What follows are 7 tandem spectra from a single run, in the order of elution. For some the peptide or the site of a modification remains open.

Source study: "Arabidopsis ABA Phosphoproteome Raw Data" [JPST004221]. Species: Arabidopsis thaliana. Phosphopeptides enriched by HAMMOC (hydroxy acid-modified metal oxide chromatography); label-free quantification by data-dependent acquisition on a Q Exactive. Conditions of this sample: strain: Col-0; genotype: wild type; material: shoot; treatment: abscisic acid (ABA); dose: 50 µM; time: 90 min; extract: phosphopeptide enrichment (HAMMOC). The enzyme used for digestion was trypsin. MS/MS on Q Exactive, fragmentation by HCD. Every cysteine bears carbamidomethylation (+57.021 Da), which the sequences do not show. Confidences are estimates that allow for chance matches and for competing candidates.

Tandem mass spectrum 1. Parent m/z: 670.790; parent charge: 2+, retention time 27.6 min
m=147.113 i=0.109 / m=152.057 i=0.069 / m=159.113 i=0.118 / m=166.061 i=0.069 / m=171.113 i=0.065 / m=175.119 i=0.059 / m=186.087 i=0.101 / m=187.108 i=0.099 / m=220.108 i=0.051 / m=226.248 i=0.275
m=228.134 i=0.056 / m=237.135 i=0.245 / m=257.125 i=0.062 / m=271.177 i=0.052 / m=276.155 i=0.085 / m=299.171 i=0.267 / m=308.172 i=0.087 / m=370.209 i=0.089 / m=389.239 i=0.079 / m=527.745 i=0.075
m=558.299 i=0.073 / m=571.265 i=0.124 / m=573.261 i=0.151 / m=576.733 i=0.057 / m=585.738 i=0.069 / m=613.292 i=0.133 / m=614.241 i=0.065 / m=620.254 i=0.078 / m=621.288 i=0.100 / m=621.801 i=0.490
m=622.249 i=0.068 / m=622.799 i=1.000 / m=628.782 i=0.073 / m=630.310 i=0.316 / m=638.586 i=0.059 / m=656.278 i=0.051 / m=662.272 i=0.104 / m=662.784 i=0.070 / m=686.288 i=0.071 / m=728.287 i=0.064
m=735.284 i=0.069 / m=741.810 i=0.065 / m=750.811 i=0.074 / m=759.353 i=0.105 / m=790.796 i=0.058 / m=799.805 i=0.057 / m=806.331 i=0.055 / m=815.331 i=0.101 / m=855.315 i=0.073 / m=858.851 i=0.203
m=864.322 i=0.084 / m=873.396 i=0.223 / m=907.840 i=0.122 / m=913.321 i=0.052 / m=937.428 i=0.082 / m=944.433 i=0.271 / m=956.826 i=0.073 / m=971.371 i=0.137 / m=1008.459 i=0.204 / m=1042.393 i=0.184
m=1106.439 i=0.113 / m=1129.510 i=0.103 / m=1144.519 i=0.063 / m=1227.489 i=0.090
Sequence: IGQANEGS[Phospho]DIEK
ID confidence: 99%
Alternatives: none close
Modifications: phosphorylation on S8 | Monoisotopic mass: 1339.5657 Da | Matched intensity: 38%
Fragment annotation:
m=147.113 i=0.109 <y1> / m=152.057 i=0.069 <unknown> / m=159.113 i=0.118 <unknown> / m=166.061 i=0.069 <unknown> / m=171.113 i=0.065 <b2> / m=175.119 i=0.059 <unknown> / m=186.087 i=0.101 <unknown> / m=187.108 i=0.099 <unknown> / m=220.108 i=0.051 <unknown> / m=226.248 i=0.275 <unknown>
m=228.134 i=0.056 <unknown> / m=237.135 i=0.245 <unknown> / m=257.125 i=0.062 <internal-GQA> / m=271.177 i=0.052 <a3> / m=276.155 i=0.085 <y2> / m=299.171 i=0.267 <b3> / m=308.172 i=0.087 <unknown> / m=370.209 i=0.089 <b4> / m=389.239 i=0.079 <y3> / m=527.745 i=0.075 <unknown>
m=558.299 i=0.073 <unknown> / m=571.265 i=0.124 <unknown> / m=573.261 i=0.151 <unknown> / m=576.733 i=0.057 <y10-H2O^2> / m=585.738 i=0.069 <y10^2> / m=613.292 i=0.133 <b6> / m=614.241 i=0.065 <y11^2> / m=620.254 i=0.078 <unknown> / m=621.288 i=0.100 <unknown> / m=621.801 i=0.490 <precursor-H3PO4^2>
m=622.249 i=0.068 <unknown> / m=622.799 i=1.000 <unknown> / m=628.782 i=0.073 <unknown> / m=630.310 i=0.316 <y6-H3PO4> / m=638.586 i=0.059 <unknown> / m=656.278 i=0.051 <unknown> / m=662.272 i=0.104 <precursor-NH3^2> / m=662.784 i=0.070 <unknown> / m=686.288 i=0.071 <unknown> / m=728.287 i=0.064 <y6>
m=735.284 i=0.069 <unknown> / m=741.810 i=0.065 <unknown> / m=750.811 i=0.074 <unknown> / m=759.353 i=0.105 <y7-H3PO4> / m=790.796 i=0.058 <unknown> / m=799.805 i=0.057 <unknown> / m=806.331 i=0.055 <unknown> / m=815.331 i=0.101 <unknown> / m=855.315 i=0.073 <unknown> / m=858.851 i=0.203 <unknown>
m=864.322 i=0.084 <unknown> / m=873.396 i=0.223 <y8-H3PO4> / m=907.840 i=0.122 <unknown> / m=913.321 i=0.052 <unknown> / m=937.428 i=0.082 <unknown> / m=944.433 i=0.271 <y9-H3PO4> / m=956.826 i=0.073 <unknown> / m=971.371 i=0.137 <y8> / m=1008.459 i=0.204 <unknown> / m=1042.393 i=0.184 <unknown>
m=1106.439 i=0.113 <unknown> / m=1129.510 i=0.103 <y11-H3PO4> / m=1144.519 i=0.063 <unknown> / m=1227.489 i=0.090 <y11>

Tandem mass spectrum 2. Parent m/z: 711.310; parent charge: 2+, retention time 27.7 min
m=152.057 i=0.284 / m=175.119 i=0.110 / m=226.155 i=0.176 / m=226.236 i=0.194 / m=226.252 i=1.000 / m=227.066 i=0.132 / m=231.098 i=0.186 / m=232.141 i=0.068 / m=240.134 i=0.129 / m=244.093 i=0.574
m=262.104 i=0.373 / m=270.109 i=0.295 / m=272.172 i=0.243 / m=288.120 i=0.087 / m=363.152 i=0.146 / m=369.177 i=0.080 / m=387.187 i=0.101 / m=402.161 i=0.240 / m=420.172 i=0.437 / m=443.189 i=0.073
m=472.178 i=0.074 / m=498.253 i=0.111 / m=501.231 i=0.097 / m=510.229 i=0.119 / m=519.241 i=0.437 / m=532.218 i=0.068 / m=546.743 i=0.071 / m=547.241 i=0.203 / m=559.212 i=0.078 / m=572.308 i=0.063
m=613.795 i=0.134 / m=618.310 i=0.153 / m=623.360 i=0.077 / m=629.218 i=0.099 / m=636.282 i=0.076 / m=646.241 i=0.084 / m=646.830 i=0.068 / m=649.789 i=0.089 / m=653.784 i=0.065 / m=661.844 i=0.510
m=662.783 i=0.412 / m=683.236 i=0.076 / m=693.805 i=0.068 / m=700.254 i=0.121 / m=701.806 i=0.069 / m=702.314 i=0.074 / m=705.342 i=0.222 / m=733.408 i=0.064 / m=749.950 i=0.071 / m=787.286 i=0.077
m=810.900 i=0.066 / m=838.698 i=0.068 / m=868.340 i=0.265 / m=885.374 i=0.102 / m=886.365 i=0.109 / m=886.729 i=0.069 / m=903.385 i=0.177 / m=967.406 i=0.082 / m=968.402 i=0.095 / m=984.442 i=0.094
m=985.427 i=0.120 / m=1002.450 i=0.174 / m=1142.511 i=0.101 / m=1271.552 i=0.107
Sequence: SSNNNEASVVGTEN
ID confidence: 99%
Alternatives: none close
Modifications: none | Monoisotopic mass: 1420.6066 Da | Matched intensity: 43%
Fragment annotation:
m=152.057 i=0.284 <unknown> / m=175.119 i=0.110 <unknown> / m=226.155 i=0.176 <unknown> / m=226.236 i=0.194 <unknown> / m=226.252 i=1.000 <unknown> / m=227.066 i=0.132 <unknown> / m=231.098 i=0.186 <unknown> / m=232.141 i=0.068 <unknown> / m=240.134 i=0.129 <unknown> / m=244.093 i=0.574 <y2-H2O>
m=262.104 i=0.373 <y2> / m=270.109 i=0.295 <internal-EAS-H2O> / m=272.172 i=0.243 <unknown> / m=288.120 i=0.087 <internal-EAS> / m=363.152 i=0.146 <y3> / m=369.177 i=0.080 <unknown> / m=387.187 i=0.101 <internal-EASV> / m=402.161 i=0.240 <y4-H2O> / m=420.172 i=0.437 <y4> / m=443.189 i=0.073 <unknown>
m=472.178 i=0.074 <internal-NNNE> / m=498.253 i=0.111 <unknown> / m=501.231 i=0.097 <y5-H2O> / m=510.229 i=0.119 <unknown> / m=519.241 i=0.437 <y5> / m=532.218 i=0.068 <unknown> / m=546.743 i=0.071 <unknown> / m=547.241 i=0.203 <unknown> / m=559.212 i=0.078 <unknown> / m=572.308 i=0.063 <unknown>
m=613.795 i=0.134 <unknown> / m=618.310 i=0.153 <y6> / m=623.360 i=0.077 <unknown> / m=629.218 i=0.099 <b6-NH3> / m=636.282 i=0.076 <unknown> / m=646.241 i=0.084 <b6> / m=646.830 i=0.068 <unknown> / m=649.789 i=0.089 <unknown> / m=653.784 i=0.065 <unknown> / m=661.844 i=0.510 <unknown>
m=662.783 i=0.412 <unknown> / m=683.236 i=0.076 <unknown> / m=693.805 i=0.068 <unknown> / m=700.254 i=0.121 <b7-NH3> / m=701.806 i=0.069 <unknown> / m=702.314 i=0.074 <unknown> / m=705.342 i=0.222 <y7> / m=733.408 i=0.064 <unknown> / m=749.950 i=0.071 <unknown> / m=787.286 i=0.077 <b8-NH3>
m=810.900 i=0.066 <unknown> / m=838.698 i=0.068 <unknown> / m=868.340 i=0.265 <unknown> / m=885.374 i=0.102 <b9-H2O> / m=886.365 i=0.109 <unknown> / m=886.729 i=0.069 <unknown> / m=903.385 i=0.177 <b9> / m=967.406 i=0.082 <unknown> / m=968.402 i=0.095 <unknown> / m=984.442 i=0.094 <b10-H2O>
m=985.427 i=0.120 <b10-NH3> / m=1002.450 i=0.174 <b10> / m=1142.511 i=0.101 <b12-H2O> / m=1271.552 i=0.107 <b13-H2O>

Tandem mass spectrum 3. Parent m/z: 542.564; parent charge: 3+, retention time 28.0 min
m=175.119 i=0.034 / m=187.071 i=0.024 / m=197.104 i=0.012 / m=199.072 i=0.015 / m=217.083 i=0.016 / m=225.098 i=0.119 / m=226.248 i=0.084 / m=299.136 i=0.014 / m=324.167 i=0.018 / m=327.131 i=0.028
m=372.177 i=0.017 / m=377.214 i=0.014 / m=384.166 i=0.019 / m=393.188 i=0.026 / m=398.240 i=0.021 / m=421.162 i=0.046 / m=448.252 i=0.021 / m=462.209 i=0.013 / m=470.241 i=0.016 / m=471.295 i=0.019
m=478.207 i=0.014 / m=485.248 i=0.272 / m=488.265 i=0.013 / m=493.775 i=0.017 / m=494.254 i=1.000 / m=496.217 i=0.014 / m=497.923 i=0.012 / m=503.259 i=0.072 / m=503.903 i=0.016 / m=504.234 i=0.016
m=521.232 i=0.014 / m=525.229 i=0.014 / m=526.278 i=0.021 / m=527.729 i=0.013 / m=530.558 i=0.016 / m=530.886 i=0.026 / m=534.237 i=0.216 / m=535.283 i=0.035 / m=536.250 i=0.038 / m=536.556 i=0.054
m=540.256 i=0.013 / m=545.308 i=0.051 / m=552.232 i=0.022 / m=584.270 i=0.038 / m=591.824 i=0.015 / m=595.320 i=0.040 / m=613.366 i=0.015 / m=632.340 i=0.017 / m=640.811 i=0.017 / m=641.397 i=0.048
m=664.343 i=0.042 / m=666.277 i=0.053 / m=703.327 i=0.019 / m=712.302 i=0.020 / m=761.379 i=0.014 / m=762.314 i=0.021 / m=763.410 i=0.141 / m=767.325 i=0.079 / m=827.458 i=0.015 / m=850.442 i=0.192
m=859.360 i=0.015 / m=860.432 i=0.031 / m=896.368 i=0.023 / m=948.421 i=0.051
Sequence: KS[Phospho]VTFSETNM[Oxidation]EEK
ID confidence: 75%
Alternatives: KSVT[Phospho]FSETNM[Oxidation]EEK - 15%
Fragment annotation (first sequence):
m=175.119 i=0.034 <unknown> / m=187.071 i=0.024 <unknown> / m=197.104 i=0.012 <unknown> / m=199.072 i=0.015 <unknown> / m=217.083 i=0.016 <unknown> / m=225.098 i=0.119 <unknown> / m=226.248 i=0.084 <unknown> / m=299.136 i=0.014 <unknown> / m=324.167 i=0.018 <unknown> / m=327.131 i=0.028 <unknown>
m=372.177 i=0.017 <unknown> / m=377.214 i=0.014 <unknown> / m=384.166 i=0.019 <y6^2> / m=393.188 i=0.026 <unknown> / m=398.240 i=0.021 <b4-H3PO4> / m=421.162 i=0.046 <unknown> / m=448.252 i=0.021 <unknown> / m=462.209 i=0.013 <unknown> / m=470.241 i=0.016 <unknown> / m=471.295 i=0.019 <unknown>
m=478.207 i=0.014 <b4-H2O> / m=485.248 i=0.272 <unknown> / m=488.265 i=0.013 <unknown> / m=493.775 i=0.017 <unknown> / m=494.254 i=1.000 <unknown> / m=496.217 i=0.014 <b4> / m=497.923 i=0.012 <unknown> / m=503.259 i=0.072 <unknown> / m=503.903 i=0.016 <unknown> / m=504.234 i=0.016 <unknown>
m=521.232 i=0.014 <precursor-CH4SO^3> / m=525.229 i=0.014 <unknown> / m=526.278 i=0.021 <unknown> / m=527.729 i=0.013 <unknown> / m=530.558 i=0.016 <unknown> / m=530.886 i=0.026 <unknown> / m=534.237 i=0.216 <unknown> / m=535.283 i=0.035 <unknown> / m=536.250 i=0.038 <unknown> / m=536.556 i=0.054 <precursor-H2O^3>
m=540.256 i=0.013 <unknown> / m=545.308 i=0.051 <b5-H3PO4> / m=552.232 i=0.022 <y4> / m=584.270 i=0.038 <unknown> / m=591.824 i=0.015 <unknown> / m=595.320 i=0.040 <unknown> / m=613.366 i=0.015 <unknown> / m=632.340 i=0.017 <b6-H3PO4> / m=640.811 i=0.017 <unknown> / m=641.397 i=0.048 <unknown>
m=664.343 i=0.042 <unknown> / m=666.277 i=0.053 <y5> / m=703.327 i=0.019 <y6-CH4SO> / m=712.302 i=0.020 <b6-H2O> / m=761.379 i=0.014 <b7-H3PO4> / m=762.314 i=0.021 <unknown> / m=763.410 i=0.141 <unknown> / m=767.325 i=0.079 <y6> / m=827.458 i=0.015 <unknown> / m=850.442 i=0.192 <unknown>
m=859.360 i=0.015 <b7> / m=860.432 i=0.031 <unknown> / m=896.368 i=0.023 <y7> / m=948.421 i=0.051 <unknown>

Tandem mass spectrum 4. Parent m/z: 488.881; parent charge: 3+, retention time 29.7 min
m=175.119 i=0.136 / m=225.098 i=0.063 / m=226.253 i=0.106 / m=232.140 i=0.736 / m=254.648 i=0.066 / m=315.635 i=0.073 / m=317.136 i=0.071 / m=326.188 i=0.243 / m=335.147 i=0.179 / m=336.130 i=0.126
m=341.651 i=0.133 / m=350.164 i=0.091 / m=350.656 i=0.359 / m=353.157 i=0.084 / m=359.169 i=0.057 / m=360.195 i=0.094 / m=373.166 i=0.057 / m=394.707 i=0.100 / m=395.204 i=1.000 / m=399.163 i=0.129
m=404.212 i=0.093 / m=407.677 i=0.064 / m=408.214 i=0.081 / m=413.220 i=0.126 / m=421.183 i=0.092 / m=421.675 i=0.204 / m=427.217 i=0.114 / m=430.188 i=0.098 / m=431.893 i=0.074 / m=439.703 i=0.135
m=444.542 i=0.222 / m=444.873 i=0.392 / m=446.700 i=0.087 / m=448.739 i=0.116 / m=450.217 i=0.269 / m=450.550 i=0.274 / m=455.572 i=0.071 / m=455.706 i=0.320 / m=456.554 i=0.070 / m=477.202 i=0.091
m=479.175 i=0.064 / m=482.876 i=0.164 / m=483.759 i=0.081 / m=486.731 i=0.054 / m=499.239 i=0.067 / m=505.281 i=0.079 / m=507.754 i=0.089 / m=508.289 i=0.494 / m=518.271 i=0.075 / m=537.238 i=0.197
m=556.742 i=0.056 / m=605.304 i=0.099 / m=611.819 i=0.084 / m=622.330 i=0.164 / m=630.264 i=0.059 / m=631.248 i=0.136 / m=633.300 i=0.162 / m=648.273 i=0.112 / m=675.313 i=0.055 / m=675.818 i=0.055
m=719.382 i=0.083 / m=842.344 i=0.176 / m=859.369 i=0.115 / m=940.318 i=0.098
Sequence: QSHPES[Phospho]PNLYGR
ID confidence: 99%
Alternatives: none close
Modifications: phosphorylation on S6 | Monoisotopic mass: 1463.6195 Da | Matched intensity: 45%
Fragment annotation:
m=175.119 i=0.136 <y1> / m=225.098 i=0.063 <internal-SH> / m=226.253 i=0.106 <unknown> / m=232.140 i=0.736 <y2> / m=254.648 i=0.066 <y4^2> / m=315.635 i=0.073 <unknown> / m=317.136 i=0.071 <unknown> / m=326.188 i=0.243 <unknown> / m=335.147 i=0.179 <b3-H2O> / m=336.130 i=0.126 <b3-NH3>
m=341.651 i=0.133 <unknown> / m=350.164 i=0.091 <unknown> / m=350.656 i=0.359 <unknown> / m=353.157 i=0.084 <b3> / m=359.169 i=0.057 <unknown> / m=360.195 i=0.094 <y6^2> / m=373.166 i=0.057 <b7-H3PO4^2> / m=394.707 i=0.100 <y7-H3PO4^2> / m=395.204 i=1.000 <y3> / m=399.163 i=0.129 <unknown>
m=404.212 i=0.093 <unknown> / m=407.677 i=0.064 <unknown> / m=408.214 i=0.081 <unknown> / m=413.220 i=0.126 <unknown> / m=421.183 i=0.092 <unknown> / m=421.675 i=0.204 <unknown> / m=427.217 i=0.114 <unknown> / m=430.188 i=0.098 <b8-H3PO4^2> / m=431.893 i=0.074 <unknown> / m=439.703 i=0.135 <unknown>
m=444.542 i=0.222 <unknown> / m=444.873 i=0.392 <unknown> / m=446.700 i=0.087 <unknown> / m=448.739 i=0.116 <unknown> / m=450.217 i=0.269 <unknown> / m=450.550 i=0.274 <unknown> / m=455.572 i=0.071 <unknown> / m=455.706 i=0.320 <unknown> / m=456.554 i=0.070 <unknown> / m=477.202 i=0.091 <unknown>
m=479.175 i=0.064 <b8^2> / m=482.876 i=0.164 <precursor-H2O^3> / m=483.759 i=0.081 <unknown> / m=486.731 i=0.054 <b9-H3PO4^2> / m=499.239 i=0.067 <unknown> / m=505.281 i=0.079 <unknown> / m=507.754 i=0.089 <y9-H3PO4^2> / m=508.289 i=0.494 <y4> / m=518.271 i=0.075 <unknown> / m=537.238 i=0.197 <unknown>
m=556.742 i=0.056 <y9^2> / m=605.304 i=0.099 <y5-NH3> / m=611.819 i=0.084 <unknown> / m=622.330 i=0.164 <y5> / m=630.264 i=0.059 <unknown> / m=631.248 i=0.136 <unknown> / m=633.300 i=0.162 <unknown> / m=648.273 i=0.112 <b6-H3PO4> / m=675.313 i=0.055 <unknown> / m=675.818 i=0.055 <unknown>
m=719.382 i=0.083 <y6> / m=842.344 i=0.176 <unknown> / m=859.369 i=0.115 <b8-H3PO4> / m=940.318 i=0.098 <b8-NH3>

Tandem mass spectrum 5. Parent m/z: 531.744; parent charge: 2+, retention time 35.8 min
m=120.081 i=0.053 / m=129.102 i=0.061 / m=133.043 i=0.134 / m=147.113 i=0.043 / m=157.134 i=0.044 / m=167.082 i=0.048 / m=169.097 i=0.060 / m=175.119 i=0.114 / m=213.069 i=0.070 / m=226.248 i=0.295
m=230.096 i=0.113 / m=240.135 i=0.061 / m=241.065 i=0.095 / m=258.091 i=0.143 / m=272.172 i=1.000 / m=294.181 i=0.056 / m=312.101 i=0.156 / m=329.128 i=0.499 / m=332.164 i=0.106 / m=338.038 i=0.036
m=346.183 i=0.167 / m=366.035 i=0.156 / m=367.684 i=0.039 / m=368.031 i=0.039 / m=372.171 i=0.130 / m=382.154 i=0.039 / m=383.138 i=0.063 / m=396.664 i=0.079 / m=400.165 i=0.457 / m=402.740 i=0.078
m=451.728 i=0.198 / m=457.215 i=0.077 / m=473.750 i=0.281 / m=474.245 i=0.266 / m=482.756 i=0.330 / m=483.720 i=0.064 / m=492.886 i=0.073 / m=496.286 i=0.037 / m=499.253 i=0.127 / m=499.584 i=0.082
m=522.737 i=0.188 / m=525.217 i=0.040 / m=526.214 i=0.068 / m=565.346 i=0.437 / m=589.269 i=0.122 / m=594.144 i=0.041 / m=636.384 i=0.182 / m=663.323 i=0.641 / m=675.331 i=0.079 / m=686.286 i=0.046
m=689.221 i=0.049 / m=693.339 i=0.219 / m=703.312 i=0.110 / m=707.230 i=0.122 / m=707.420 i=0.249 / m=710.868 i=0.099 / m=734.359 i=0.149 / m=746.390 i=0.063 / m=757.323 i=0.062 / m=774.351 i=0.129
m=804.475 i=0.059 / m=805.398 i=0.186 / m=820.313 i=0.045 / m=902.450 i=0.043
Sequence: CPAAPLT[Phospho]PR
ID confidence: 99%
Alternatives: none close
Modifications: phosphorylation on T7 | Monoisotopic mass: 1061.4729 Da | Matched intensity: 62%
Fragment annotation:
m=120.081 i=0.053 <unknown> / m=129.102 i=0.061 <unknown> / m=133.043 i=0.134 <a1> / m=147.113 i=0.043 <unknown> / m=157.134 i=0.044 <unknown> / m=167.082 i=0.048 <unknown> / m=169.097 i=0.060 <internal-PA> / m=175.119 i=0.114 <y1> / m=213.069 i=0.070 <unknown> / m=226.248 i=0.295 <unknown>
m=230.096 i=0.113 <a2> / m=240.135 i=0.061 <internal-PAA> / m=241.065 i=0.095 <unknown> / m=258.091 i=0.143 <b2> / m=272.172 i=1.000 <y2> / m=294.181 i=0.056 <unknown> / m=312.101 i=0.156 <unknown> / m=329.128 i=0.499 <b3> / m=332.164 i=0.106 <y5^2> / m=338.038 i=0.036 <unknown>
m=346.183 i=0.167 <unknown> / m=366.035 i=0.156 <unknown> / m=367.684 i=0.039 <y6^2> / m=368.031 i=0.039 <unknown> / m=372.171 i=0.130 <a4> / m=382.154 i=0.039 <b4-H2O> / m=383.138 i=0.063 <unknown> / m=396.664 i=0.079 <unknown> / m=400.165 i=0.457 <b4> / m=402.740 i=0.078 <y8-H3PO4^2>
m=451.728 i=0.198 <y8^2> / m=457.215 i=0.077 <unknown> / m=473.750 i=0.281 <unknown> / m=474.245 i=0.266 <unknown> / m=482.756 i=0.330 <precursor-H3PO4^2> / m=483.720 i=0.064 <unknown> / m=492.886 i=0.073 <unknown> / m=496.286 i=0.037 <unknown> / m=499.253 i=0.127 <unknown> / m=499.584 i=0.082 <unknown>
m=522.737 i=0.188 <precursor-H2O^2> / m=525.217 i=0.040 <unknown> / m=526.214 i=0.068 <unknown> / m=565.346 i=0.437 <y5-H3PO4> / m=589.269 i=0.122 <unknown> / m=594.144 i=0.041 <unknown> / m=636.384 i=0.182 <y6-H3PO4> / m=663.323 i=0.641 <y5> / m=675.331 i=0.079 <unknown> / m=686.286 i=0.046 <unknown>
m=689.221 i=0.049 <unknown> / m=693.339 i=0.219 <b7-H3PO4> / m=703.312 i=0.110 <unknown> / m=707.230 i=0.122 <unknown> / m=707.420 i=0.249 <y7-H3PO4> / m=710.868 i=0.099 <unknown> / m=734.359 i=0.149 <y6> / m=746.390 i=0.063 <unknown> / m=757.323 i=0.062 <unknown> / m=774.351 i=0.129 <unknown>
m=804.475 i=0.059 <y8-H3PO4> / m=805.398 i=0.186 <y7> / m=820.313 i=0.045 <unknown> / m=902.450 i=0.043 <y8>

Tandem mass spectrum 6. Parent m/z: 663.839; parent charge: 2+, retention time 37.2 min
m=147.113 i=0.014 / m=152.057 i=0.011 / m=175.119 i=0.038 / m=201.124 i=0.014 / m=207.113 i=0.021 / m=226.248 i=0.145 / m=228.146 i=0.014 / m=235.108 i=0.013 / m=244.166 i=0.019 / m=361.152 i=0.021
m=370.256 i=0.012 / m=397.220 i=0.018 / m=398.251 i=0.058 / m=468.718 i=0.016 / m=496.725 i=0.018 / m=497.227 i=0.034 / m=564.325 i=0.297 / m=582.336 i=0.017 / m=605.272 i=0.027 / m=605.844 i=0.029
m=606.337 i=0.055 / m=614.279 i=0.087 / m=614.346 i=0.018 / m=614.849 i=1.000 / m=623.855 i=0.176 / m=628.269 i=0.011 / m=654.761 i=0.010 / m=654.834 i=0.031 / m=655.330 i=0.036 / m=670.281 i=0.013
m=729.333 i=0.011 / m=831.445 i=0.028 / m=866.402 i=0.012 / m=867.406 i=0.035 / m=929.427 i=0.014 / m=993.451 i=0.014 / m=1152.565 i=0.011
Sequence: RAGLPS[Phospho]PPPAQR
ID confidence: 90%
Alternatives: none close
Modifications: phosphorylation on S6 | Monoisotopic mass: 1325.6605 Da | Matched intensity: 65%
Fragment annotation:
m=147.113 i=0.014 <unknown> / m=152.057 i=0.011 <unknown> / m=175.119 i=0.038 <y1> / m=201.124 i=0.014 <unknown> / m=207.113 i=0.021 <unknown> / m=226.248 i=0.145 <unknown> / m=228.146 i=0.014 <b2> / m=235.108 i=0.013 <unknown> / m=244.166 i=0.019 <unknown> / m=361.152 i=0.021 <unknown>
m=370.256 i=0.012 <a4> / m=397.220 i=0.018 <unknown> / m=398.251 i=0.058 <b4> / m=468.718 i=0.016 <b9-NH3^2> / m=496.725 i=0.018 <unknown> / m=497.227 i=0.034 <unknown> / m=564.325 i=0.297 <b6-H3PO4> / m=582.336 i=0.017 <unknown> / m=605.272 i=0.027 <unknown> / m=605.844 i=0.029 <unknown>
m=606.337 i=0.055 <unknown> / m=614.279 i=0.087 <unknown> / m=614.346 i=0.018 <unknown> / m=614.849 i=1.000 <precursor-H3PO4^2> / m=623.855 i=0.176 <unknown> / m=628.269 i=0.011 <unknown> / m=654.761 i=0.010 <unknown> / m=654.834 i=0.031 <precursor-H2O^2> / m=655.330 i=0.036 <precursor-NH3^2> / m=670.281 i=0.013 <unknown>
m=729.333 i=0.011 <unknown> / m=831.445 i=0.028 <y8-H3PO4> / m=866.402 i=0.012 <unknown> / m=867.406 i=0.035 <unknown> / m=929.427 i=0.014 <y8> / m=993.451 i=0.014 <unknown> / m=1152.565 i=0.011 <b11>

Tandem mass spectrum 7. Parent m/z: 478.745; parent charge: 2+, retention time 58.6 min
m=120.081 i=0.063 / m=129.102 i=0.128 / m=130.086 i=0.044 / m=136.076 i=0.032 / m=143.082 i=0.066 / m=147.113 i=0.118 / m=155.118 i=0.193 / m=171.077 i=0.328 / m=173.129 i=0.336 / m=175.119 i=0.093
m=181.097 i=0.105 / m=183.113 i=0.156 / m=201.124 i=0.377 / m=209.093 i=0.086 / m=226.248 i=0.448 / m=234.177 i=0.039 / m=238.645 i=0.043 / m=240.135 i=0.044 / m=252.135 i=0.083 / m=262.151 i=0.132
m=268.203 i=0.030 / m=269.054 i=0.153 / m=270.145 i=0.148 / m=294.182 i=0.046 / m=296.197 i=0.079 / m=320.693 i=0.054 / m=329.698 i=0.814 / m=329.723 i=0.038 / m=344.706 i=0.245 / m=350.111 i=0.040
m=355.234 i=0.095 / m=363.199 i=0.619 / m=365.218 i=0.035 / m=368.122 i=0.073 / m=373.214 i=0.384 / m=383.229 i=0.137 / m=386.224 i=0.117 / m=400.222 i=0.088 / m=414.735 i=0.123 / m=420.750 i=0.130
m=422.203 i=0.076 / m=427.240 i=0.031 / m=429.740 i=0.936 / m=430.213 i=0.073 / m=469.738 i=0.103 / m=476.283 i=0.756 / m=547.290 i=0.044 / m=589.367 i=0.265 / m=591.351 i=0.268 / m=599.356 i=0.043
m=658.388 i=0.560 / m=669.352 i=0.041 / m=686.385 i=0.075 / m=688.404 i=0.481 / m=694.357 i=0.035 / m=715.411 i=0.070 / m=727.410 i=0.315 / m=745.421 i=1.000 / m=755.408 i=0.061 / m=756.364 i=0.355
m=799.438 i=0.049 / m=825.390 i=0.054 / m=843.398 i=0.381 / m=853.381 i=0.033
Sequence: ISS[Phospho]LLTSR
ID confidence: 50%
Alternatives: ISS[Phospho]IITSR - 50%
Fragment annotation (first sequence):
m=120.081 i=0.063 <unknown> / m=129.102 i=0.128 <unknown> / m=130.086 i=0.044 <unknown> / m=136.076 i=0.032 <unknown> / m=143.082 i=0.066 <unknown> / m=147.113 i=0.118 <unknown> / m=155.118 i=0.193 <unknown> / m=171.077 i=0.328 <unknown> / m=173.129 i=0.336 <a2> / m=175.119 i=0.093 <y1>
m=181.097 i=0.105 <unknown> / m=183.113 i=0.156 <b2-H2O> / m=201.124 i=0.377 <b2> / m=209.093 i=0.086 <unknown> / m=226.248 i=0.448 <unknown> / m=234.177 i=0.039 <unknown> / m=238.645 i=0.043 <y4^2> / m=240.135 i=0.044 <unknown> / m=252.135 i=0.083 <unknown> / m=262.151 i=0.132 <y2>
m=268.203 i=0.030 <unknown> / m=269.054 i=0.153 <unknown> / m=270.145 i=0.148 <b3-H3PO4> / m=294.182 i=0.046 <unknown> / m=296.197 i=0.079 <unknown> / m=320.693 i=0.054 <unknown> / m=329.698 i=0.814 <y6-H3PO4^2> / m=329.723 i=0.038 <unknown> / m=344.706 i=0.245 <unknown> / m=350.111 i=0.040 <b3-H2O>
m=355.234 i=0.095 <unknown> / m=363.199 i=0.619 <y3> / m=365.218 i=0.035 <unknown> / m=368.122 i=0.073 <b3> / m=373.214 i=0.384 <y7-H3PO4^2> / m=383.229 i=0.137 <b4-H3PO4> / m=386.224 i=0.117 <unknown> / m=400.222 i=0.088 <unknown> / m=414.735 i=0.123 <unknown> / m=420.750 i=0.130 <unknown>
m=422.203 i=0.076 <y7^2> / m=427.240 i=0.031 <unknown> / m=429.740 i=0.936 <unknown> / m=430.213 i=0.073 <unknown> / m=469.738 i=0.103 <precursor-H2O^2> / m=476.283 i=0.756 <y4> / m=547.290 i=0.044 <unknown> / m=589.367 i=0.265 <y5> / m=591.351 i=0.268 <unknown> / m=599.356 i=0.043 <unknown>
m=658.388 i=0.560 <y6-H3PO4> / m=669.352 i=0.041 <unknown> / m=686.385 i=0.075 <unknown> / m=688.404 i=0.481 <unknown> / m=694.357 i=0.035 <unknown> / m=715.411 i=0.070 <unknown> / m=727.410 i=0.315 <unknown> / m=745.421 i=1.000 <y7-H3PO4> / m=755.408 i=0.061 <unknown> / m=756.364 i=0.355 <y6>
m=799.438 i=0.049 <unknown> / m=825.390 i=0.054 <y7-H2O> / m=843.398 i=0.381 <y7> / m=853.381 i=0.033 <unknown>